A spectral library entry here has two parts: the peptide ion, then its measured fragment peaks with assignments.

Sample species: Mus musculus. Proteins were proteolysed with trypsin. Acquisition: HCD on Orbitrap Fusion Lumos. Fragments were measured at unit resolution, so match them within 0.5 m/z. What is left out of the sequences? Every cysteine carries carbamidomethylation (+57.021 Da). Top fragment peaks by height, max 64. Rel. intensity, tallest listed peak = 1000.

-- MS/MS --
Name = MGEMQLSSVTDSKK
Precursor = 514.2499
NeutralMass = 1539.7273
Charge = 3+
#Product m/z  rel. int.  Ion
129.1  309  y(1)-18
143.1  208
175.1  186
183.2  414
185.2  223
187.1  420
201.2  250
215.1  305
216.1  162
242.2  105
260.2  227
289.8  141  y(5)(2+)
318.1  294  b(3)
332.8  89
339.3  124  y(6)(2+)
362.2  158  y(3)
382.9  159  y(7)(2+)
389.1  135  b(7)(2+)
426.4  191  y(8)(2+)
450.1  179
459.3  165  y(4)-18
477.3  176  y(4)
498.5  222
499.5  143
509.2  403
536.1  383
578.3  626  y(5)
579.4  347
603.2  382
608.9  673
612.5  273  y(11)(2+)
617.5  319
677.4  291  y(6)
699.3  278
705.5  1000  y(13)(2+)
706.3  245
723.3  206
764.4  460  y(7)
765.4  222  y(7) M+1
797.3  101
803.5  108
812.4  275
813.4  101
816.4  135
851.5  626  y(8)
852.4  230  y(8) M+1
912.9  31
928.5  33
929.5  35
946.4  33
964.5  219  y(9)
965.5  132  y(9) M+1
1005.6  14
1075.5  28  y(10)-17
1076.4  18  y(10)-17 M+1
1092.6  49  y(10)
1093.6  41  y(10) M+1
1094.5  16
1110.6  17
1223.7  18  y(11)
1239.7  11
Confidence: 0.99

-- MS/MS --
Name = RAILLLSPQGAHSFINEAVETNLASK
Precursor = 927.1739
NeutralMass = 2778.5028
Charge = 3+
#Product m/z  rel. int.  Ion
129.0  209  a(1) or y(1)-18
130.1  161
136.1  131
159.2  174
183.1  129
187.1  131
201.1  100
211.1  175  b(2)-17
216.1  117  y(2)-18
227.2  95
234.2  205  y(2)
305.2  134  y(3)
306.3  102
312.2  104
483.1  114
550.3  96  b(5)-17
561.0  111  b(11)(2+)
589.4  99
629.4  281  b(12)(2+)
659.9  135
672.7  252
673.6  274
680.4  141  b(6)
681.8  142
737.3  170
738.0  174
746.5  255  b(14)(2+)
747.4  169
767.5  220  b(7)
792.6  172
803.1  386  b(15)(2+)
819.6  405
820.6  230
830.7  317  y(15)(2+)
851.3  172
860.2  311  b(16)(2+)
918.5  269
921.3  1000  prec-18(3+)
921.9  924
960.2  522  b(18)(2+)
1007.8  247
1010.0  405  b(19)(2+)
1057.4  218
1061.5  236  y(10)
1063.6  192
1074.2  369  b(20)(2+)
1115.3  181
1120.6  319  b(11)
1121.8  202
1146.7  190
1175.6  296  y(11)
1182.5  220
1238.3  132  b(23)(2+)
1239.2  192
1273.7  249  b(24)(2+)
1274.8  203
1288.7  157  y(12)
1289.8  248
1312.8  117
1317.2  161  b(25)(2+)
1337.2  116
1435.8  107  y(13)
1522.8  98  y(14)
1523.8  95  y(14) M+1
Confidence: 0.99

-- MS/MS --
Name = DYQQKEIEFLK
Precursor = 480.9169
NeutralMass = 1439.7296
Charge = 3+
#Product m/z  rel. int.  Ion
120.2  64  F immonium
129.2  265
130.2  164
136.1  305  Y immonium
147.1  293  y(1)
175.1  59
233.2  108
251.1  993  a(2)
252.1  142
260.2  129  y(2)
261.1  100
279.2  92  b(2)
357.8  112
361.3  84
368.2  46
372.2  49
389.1  46  b(3)-18
390.1  46
407.3  188  y(3)
436.8  76
448.3  216
454.1  191  y(7)(2+)
509.1  283
510.0  121
536.3  233  y(4)
564.5  220
573.1  1000  y(9)-18(2+)
574.0  334
608.4  69
618.3  263
619.3  101
649.4  158  y(5)
663.6  115  y(10)(2+)
668.5  136
714.4  127
715.4  104
722.4  187
723.4  111
778.4  124  y(6)
792.3  95  b(6)
861.5  32
862.5  25
870.5  23
878.5  44
879.5  38
886.5  27
905.5  17  b(7)
906.5  70  y(7)
907.5  32  y(7) M+1
919.5  14
998.6  28
999.5  22
1016.6  11
1017.5  13
1034.6  24
1076.5  18
1077.7  13
Confidence: 0.99